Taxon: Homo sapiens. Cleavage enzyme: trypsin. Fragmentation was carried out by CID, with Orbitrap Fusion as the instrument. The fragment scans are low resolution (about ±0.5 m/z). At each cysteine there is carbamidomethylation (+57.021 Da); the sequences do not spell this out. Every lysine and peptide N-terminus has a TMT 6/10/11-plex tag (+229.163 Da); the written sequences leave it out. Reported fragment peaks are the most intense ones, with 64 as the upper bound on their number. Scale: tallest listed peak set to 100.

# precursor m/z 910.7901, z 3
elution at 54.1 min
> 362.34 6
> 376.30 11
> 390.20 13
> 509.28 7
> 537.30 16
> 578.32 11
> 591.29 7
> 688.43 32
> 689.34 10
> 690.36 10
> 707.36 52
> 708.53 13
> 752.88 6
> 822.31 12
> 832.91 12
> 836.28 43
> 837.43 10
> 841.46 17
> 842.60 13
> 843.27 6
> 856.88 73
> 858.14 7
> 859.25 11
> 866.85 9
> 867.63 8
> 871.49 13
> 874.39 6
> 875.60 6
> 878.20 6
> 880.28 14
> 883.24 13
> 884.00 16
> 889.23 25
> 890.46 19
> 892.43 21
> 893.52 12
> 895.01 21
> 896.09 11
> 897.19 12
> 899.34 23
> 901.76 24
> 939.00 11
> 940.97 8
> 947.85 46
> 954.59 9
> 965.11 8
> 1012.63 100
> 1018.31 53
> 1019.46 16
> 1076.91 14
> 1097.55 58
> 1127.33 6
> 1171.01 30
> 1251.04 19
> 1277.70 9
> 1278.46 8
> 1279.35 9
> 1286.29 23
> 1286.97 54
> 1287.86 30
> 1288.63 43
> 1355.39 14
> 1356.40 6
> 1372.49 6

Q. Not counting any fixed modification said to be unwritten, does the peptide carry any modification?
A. The answer is no.

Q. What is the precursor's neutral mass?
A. By the relation M = (m/z − 1.00728) × 3, M is 2729.348 Da.

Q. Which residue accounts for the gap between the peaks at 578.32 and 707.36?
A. Subtraction gives 129.04, which matches the residue mass of glutamate (E) (129.04).

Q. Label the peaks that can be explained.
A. y1 (376.30), b1 (390.20), a2 (509.28), b2 (537.30), y3 (578.32), y8++ (688.43), y4-NH3 (690.36), y4 (707.36), y4 13C (708.53), y9++ (752.88), y5 (822.31), y10++ (832.91), b5 (836.28), b5 13C (837.43), b10++ (856.88), y11-H2O++ (874.39), y11++ (883.24), y12-H2O++ (939.00), y12++ (947.85), b13++ (1012.63), y7 (1018.31), y7 13C (1019.46), b14++ (1076.91), y15++ (1097.55), b15++ (1127.33), y16++ (1171.01), b9 (1355.39), b9 13C (1356.40)

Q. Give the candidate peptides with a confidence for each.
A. CFPSDETCEKPVDETTK, secure

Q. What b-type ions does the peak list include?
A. b1, b2, b5, b9, b10, b13, b14 and b15.

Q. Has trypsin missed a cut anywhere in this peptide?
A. Count: 0.

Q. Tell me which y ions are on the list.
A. y1, y3, y4, y5, y7, y8, y9, y10, y11, y12, y15 and y16.